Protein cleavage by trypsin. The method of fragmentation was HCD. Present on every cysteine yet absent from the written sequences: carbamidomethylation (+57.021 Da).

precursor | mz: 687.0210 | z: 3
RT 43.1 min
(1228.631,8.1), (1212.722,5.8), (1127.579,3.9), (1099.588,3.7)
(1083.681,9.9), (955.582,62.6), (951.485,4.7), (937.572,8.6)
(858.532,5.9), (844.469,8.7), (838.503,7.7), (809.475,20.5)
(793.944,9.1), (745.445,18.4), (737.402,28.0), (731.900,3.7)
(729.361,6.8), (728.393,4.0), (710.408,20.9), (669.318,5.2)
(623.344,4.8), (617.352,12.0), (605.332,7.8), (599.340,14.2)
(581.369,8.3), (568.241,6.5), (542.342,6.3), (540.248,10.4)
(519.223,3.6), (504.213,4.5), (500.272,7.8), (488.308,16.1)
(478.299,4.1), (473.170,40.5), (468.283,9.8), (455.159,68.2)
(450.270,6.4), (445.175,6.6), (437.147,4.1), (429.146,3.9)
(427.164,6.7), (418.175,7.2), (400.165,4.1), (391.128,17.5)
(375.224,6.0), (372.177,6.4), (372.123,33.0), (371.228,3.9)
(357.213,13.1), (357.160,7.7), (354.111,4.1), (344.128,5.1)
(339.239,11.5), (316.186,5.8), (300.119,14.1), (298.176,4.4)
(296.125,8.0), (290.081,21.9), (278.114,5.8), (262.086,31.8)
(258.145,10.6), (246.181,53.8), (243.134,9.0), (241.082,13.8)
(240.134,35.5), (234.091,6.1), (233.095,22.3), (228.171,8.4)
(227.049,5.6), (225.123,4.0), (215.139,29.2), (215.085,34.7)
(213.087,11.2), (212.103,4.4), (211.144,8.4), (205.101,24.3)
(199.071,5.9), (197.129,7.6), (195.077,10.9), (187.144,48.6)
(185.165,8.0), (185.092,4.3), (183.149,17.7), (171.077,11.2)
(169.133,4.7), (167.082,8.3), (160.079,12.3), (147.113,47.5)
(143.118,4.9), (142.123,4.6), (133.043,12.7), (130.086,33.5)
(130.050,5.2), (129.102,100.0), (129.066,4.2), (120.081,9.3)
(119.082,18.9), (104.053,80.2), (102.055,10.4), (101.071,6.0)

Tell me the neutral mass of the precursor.
Taking the proton mass 1.00728 off the m/z and then multiplying by 3 gives 2058.041 Da.

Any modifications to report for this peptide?
Yes. What should be reported: cyclisation to pyroglutamate on the N-terminus.

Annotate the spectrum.
- 101.071: Q immonium
- 102.055: E immonium
- 104.053: M immonium
- 129.102: y1-18
- 130.086: y1-17
- 133.043: C(cam) immonium
- 147.113: y1
- 183.149: internal PI-28
- 187.144: internal TL-28
- 197.129: internal TL-18
- 205.101: internal MT-28
- 211.144: internal PI
- 213.087: a2
- 215.085: internal MT-18
- 215.139: internal TL
- 225.123: internal EL-18
- 228.171: y2-18
- 233.095: internal MT
- 234.091: internal TC-28
- 240.134: internal EK-18
- 241.082: b2
- 243.134: internal EL
- 246.181: y2
- 258.145: internal EK
- 262.086: internal TC
- 290.081: internal CE
- 298.176: internal TLT-18
- 316.186: internal TLT
- 339.239: internal KPI
- 344.128: a3
- 354.111: b3-18
- 357.213: y3-18
- 371.228: internal IKE
- 372.123: b3
- 372.177: internal ELE
- 375.224: y3
- 391.128: internal TCE
- 400.165: internal CEK-18
- 418.175: internal CEK
- 445.175: a4
- 455.159: b4-18
- 468.283: internal EKPI
- 473.170: b4
- 478.299: y8^2+
- 488.308: y4
- 500.272: internal KELE
- 504.213: internal LTCE
- 519.223: internal TCEK
- 542.342: y9^2+
- 568.241: b5-18
- 581.369: internal PIKEL
- 599.340: y5-18
- 617.352: y5
- 710.408: internal PIKELE
- 728.393: y12-18^2+
- 737.402: y12^2+
- 745.445: y6
- 793.944: y13^2+
- 844.469: y14^2+
- 858.532: y7
- 937.572: y8-18
- 955.582: y8
- 1083.681: y9
- 1212.722: y10

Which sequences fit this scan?
[Gln->pyro-Glu]-QEMTLTCEKPIKELEVK [99%]